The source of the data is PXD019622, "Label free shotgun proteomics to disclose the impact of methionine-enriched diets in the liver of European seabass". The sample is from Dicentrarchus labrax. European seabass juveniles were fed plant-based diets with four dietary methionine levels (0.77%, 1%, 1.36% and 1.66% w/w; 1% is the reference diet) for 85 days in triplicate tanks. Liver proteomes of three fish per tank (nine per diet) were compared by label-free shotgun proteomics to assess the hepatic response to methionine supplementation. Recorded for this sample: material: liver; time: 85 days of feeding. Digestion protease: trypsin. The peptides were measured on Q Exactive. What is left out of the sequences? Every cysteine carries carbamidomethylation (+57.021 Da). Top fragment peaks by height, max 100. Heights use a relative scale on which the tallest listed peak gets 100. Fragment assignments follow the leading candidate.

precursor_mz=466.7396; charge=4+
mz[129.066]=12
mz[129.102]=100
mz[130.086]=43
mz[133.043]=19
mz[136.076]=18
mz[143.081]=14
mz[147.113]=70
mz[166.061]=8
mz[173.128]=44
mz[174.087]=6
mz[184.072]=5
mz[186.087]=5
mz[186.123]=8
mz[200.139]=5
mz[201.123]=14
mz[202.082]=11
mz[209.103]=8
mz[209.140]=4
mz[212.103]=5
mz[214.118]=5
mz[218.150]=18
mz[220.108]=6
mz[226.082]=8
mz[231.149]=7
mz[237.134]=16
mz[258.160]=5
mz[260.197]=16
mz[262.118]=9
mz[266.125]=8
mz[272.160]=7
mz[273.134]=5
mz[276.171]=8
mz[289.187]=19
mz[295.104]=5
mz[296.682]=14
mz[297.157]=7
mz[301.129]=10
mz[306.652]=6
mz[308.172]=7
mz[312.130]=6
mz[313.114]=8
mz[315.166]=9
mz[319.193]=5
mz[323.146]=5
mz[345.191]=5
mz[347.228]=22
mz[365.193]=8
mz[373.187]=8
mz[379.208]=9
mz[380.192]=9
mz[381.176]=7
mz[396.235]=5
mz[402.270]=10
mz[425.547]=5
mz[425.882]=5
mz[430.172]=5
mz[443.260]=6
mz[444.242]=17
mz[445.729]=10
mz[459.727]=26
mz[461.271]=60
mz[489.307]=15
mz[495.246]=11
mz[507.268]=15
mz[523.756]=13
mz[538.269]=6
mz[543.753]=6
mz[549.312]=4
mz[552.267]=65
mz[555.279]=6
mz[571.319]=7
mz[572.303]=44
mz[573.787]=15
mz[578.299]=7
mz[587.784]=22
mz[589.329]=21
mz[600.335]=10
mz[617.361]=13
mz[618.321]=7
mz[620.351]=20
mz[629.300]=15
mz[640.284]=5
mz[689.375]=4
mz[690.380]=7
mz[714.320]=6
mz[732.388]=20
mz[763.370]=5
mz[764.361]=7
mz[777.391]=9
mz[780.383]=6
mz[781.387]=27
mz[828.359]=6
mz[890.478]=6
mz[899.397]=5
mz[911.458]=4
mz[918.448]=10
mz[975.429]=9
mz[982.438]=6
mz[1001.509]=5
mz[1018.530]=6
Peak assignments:
y1: 147.113
y2: 260.197
y3: 347.228
y4: 461.271
y5: 589.329
y6: 690.380
b2: 276.171
b5: 618.321
b6: 781.387
b7: 918.448
b7²⁺: 459.727
b8²⁺: 495.246
b9²⁺: 523.756
b10²⁺: 552.267
b11²⁺: 587.784
y1-H2O: 129.102
y1-NH3: 130.086
y4-H2O: 443.260
y4-NH3: 444.242
y5-H2O: 571.319
y5-NH3: 572.303
b2-H2O: 258.160
b3-NH3: 373.187
b6-H2O: 763.370
b6-NH3: 764.361
b10-NH3²⁺: 543.753
b12-H2O²⁺: 629.300
internal AG: 129.066
internal SI-CO: 173.128
internal NS-CO: 174.087
internal NS-H2O: 184.072
internal AGG: 186.087
internal NV-CO: 186.123
internal SI: 201.123
internal NS: 202.082
internal HA: 209.103
internal NV: 214.118
internal FN: 262.118
internal HAG: 266.125
internal YH-CO: 273.134
internal NSI-H2O: 297.157
internal YH: 301.129
internal NSI: 315.166
internal HAGG: 323.146
internal EYH: 430.172
imm. Y: 136.076
Leading candidate: KFNVEYHAGGATQNSIK, probability 0.99
Elemental formula: C82H126N24O26; Theoretical neutral mass: 1862.9275 Da; Error: +1.0 ppm; Explained intensity: 64%; Order not fixed by the main ion series: K1-F2, N3-E5
Likely also present: AAVHQLCQSLAAK, 3+, precursor 466.25. Ions: b2 143.081, y2 218.150, y3 289.187, b4 379.208, y4 402.270, b5 507.268, y6 617.361, b6 620.351, y7 777.391, b7 780.383, y8 890.478, y9 1018.530